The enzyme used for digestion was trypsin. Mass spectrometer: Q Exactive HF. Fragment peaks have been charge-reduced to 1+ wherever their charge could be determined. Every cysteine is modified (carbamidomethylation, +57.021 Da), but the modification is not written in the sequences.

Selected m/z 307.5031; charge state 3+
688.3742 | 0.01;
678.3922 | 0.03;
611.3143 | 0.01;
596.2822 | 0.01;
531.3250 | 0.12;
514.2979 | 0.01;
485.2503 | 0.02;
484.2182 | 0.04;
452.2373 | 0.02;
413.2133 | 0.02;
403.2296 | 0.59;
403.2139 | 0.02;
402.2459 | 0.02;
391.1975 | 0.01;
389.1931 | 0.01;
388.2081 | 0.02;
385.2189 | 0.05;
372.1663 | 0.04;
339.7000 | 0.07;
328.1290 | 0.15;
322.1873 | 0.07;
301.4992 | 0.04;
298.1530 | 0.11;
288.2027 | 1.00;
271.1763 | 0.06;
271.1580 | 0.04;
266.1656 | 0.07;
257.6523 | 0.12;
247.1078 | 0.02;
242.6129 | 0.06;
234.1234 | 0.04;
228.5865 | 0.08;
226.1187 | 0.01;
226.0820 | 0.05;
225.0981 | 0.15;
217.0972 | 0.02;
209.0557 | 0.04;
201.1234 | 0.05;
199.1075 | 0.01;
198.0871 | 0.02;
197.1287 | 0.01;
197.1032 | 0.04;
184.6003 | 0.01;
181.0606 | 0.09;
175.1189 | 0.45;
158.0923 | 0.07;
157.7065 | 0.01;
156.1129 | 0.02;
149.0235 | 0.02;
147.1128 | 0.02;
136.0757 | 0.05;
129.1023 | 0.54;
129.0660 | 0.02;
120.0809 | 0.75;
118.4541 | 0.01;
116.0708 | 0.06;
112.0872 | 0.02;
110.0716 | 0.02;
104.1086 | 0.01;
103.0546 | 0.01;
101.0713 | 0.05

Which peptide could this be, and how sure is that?
1) QNFKDLR [0.99]

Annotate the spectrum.
175.1189  y1 +R
288.2027  y2 +L
403.2296  y3 +D
531.3250  y4 +K
266.1656  y4(2+)
678.3922  y5 +F
339.7000  y5(2+)
158.0923  y1-NH3
271.1763  y2-NH3
385.2189  y3-H2O
514.2979  y4-NH3
257.6523  y4-NH3(2+)
388.2081  y6-NH3(2+)
225.0981  b2-H2O
226.0820  b2-NH3
372.1663  b3-H2O
101.0713  a1
301.4992  parent-H2O(3+)
391.1975  int FKD
112.0872  R-NH3 immonium
120.0809  F immonium